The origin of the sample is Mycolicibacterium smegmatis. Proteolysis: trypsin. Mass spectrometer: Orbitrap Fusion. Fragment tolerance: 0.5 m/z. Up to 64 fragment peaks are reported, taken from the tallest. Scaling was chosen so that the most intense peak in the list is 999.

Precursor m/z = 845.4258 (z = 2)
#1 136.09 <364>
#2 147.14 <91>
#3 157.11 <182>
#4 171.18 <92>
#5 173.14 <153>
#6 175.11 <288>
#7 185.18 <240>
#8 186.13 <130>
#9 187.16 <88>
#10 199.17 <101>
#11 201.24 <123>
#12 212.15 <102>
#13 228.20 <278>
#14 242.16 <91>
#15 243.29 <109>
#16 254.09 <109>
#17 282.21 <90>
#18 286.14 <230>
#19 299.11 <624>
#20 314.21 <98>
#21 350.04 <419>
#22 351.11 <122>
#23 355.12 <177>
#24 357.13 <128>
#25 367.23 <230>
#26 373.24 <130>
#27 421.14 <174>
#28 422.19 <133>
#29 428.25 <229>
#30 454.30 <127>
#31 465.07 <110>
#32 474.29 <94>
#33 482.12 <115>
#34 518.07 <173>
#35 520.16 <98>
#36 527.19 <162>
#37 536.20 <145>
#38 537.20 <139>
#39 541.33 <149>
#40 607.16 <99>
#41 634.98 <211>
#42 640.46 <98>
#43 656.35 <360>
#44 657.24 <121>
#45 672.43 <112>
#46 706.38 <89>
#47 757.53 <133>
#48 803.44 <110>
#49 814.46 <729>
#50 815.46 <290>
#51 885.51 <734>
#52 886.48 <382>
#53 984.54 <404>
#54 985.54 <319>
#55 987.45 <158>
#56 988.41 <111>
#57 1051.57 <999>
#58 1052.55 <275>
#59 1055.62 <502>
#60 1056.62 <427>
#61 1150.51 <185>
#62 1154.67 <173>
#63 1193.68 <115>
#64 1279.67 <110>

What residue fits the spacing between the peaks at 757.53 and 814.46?
The peaks are 56.93 apart, matching glycine (G) with residue mass 57.02.

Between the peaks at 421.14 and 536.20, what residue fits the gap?
The match is aspartate (D): gap 115.06, residue mass 115.03.

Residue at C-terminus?
Residue: arginine (R).

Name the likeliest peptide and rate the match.
ADYADVAVAGTPGEVVR (confidence 0.99)

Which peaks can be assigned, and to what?
136.09 [immonium Y] | 157.11 [y1-H2O+] | 175.11 [y1+] | 350.04 [b3+] | 351.11 [b3+ isotope] | 373.24 [y3+] | 421.14 [b4+] | 536.20 [b5+] | 541.33 [y5-H2O+] | 607.16 [a6+] | 656.35 [y6+] | 657.24 [y6+ isotope] | 706.38 [b7+] | 757.53 [y7+] | 814.46 [y8+] | 815.46 [y8+ isotope] | 885.51 [y9+] | 886.48 [y9+ isotope] | 984.54 [y10+] | 985.54 [y10+ isotope] | 1055.62 [y11+] | 1056.62 [y11+ isotope] | 1154.67 [y12+]

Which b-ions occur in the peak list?
b3, b4, b5 and b7.

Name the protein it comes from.
Luciferase-like domain-containing protein (MSMEG_1475, A0QSG9), residues 269 to 285 (not unique: other genes encoding it, 1).

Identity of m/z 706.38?
The peak at m/z 706.38 is b7+: the first 7 residues (ADYADVA), charge 1+.

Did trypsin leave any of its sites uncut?
No missed cleavages.